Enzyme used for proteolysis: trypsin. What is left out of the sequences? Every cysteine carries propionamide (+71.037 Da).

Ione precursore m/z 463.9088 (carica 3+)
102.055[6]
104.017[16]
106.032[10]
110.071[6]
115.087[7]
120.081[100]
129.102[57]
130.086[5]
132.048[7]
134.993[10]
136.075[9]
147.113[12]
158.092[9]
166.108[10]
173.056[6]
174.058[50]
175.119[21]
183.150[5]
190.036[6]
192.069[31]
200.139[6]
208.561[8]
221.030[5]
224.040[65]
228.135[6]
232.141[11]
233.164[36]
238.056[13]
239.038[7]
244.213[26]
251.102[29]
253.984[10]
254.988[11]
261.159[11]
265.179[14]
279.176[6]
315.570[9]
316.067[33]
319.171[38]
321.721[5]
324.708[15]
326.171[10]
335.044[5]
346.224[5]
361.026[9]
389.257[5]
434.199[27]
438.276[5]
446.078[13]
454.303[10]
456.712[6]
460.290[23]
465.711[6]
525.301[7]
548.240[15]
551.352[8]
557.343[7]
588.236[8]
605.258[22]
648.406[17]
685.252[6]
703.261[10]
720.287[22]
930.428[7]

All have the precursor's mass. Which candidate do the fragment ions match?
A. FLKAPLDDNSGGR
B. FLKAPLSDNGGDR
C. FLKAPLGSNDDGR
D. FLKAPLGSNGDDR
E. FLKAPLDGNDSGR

The answer is E. How many b and y ions match? 11 for A, 9 for B, 10 for C, 9 for D and 14 for E.

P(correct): 99%
Labelled peaks: F immonium 120.081, y1-NH3 158.092, y1 175.119, y2 232.141, a2 233.164, b2 261.159, b5²⁺ 279.176, y3 319.171, int PLD 326.171, b3 389.257, y4 434.199, y9-H2O²⁺ 456.712, b4 460.290, y9²⁺ 465.711, y5 548.240, b5 557.343, y6-NH3 588.236, y6 605.258, y7-NH3 703.261, y7 720.287, y9 930.428